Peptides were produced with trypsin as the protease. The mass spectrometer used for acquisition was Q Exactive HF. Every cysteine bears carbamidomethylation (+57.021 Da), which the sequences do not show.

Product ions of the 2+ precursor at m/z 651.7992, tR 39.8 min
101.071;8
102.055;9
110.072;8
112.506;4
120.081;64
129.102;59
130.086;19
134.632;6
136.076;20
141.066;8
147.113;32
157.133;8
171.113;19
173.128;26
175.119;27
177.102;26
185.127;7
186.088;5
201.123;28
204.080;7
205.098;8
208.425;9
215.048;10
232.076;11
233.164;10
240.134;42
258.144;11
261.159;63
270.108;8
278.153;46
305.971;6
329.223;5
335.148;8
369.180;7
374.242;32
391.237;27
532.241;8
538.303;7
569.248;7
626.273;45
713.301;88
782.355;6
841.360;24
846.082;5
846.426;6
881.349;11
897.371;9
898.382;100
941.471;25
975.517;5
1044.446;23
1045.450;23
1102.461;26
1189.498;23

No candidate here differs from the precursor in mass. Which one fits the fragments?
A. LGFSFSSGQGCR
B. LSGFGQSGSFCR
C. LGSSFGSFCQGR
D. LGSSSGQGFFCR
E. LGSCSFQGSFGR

Option B. The b and y ion matches total 5 for A, 12 for B, 5 for C, 6 for D and 5 for E.

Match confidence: 99%
Assigned peaks: 101.07 imm Q; 120.08 imm F; 173.13 a2; 175.12 y1; 177.10 internal GF-28; 186.09 internal GQ; 201.12 b2; 205.10 internal GF; 240.13 b3-18; 258.14 b3; 335.15 y2; 569.25 y4; 626.27 y5; 713.30 y6; 841.36 y7; 881.35 y8-17; 898.38 y8; 1045.45 y9; 1102.46 y10; 1189.50 y11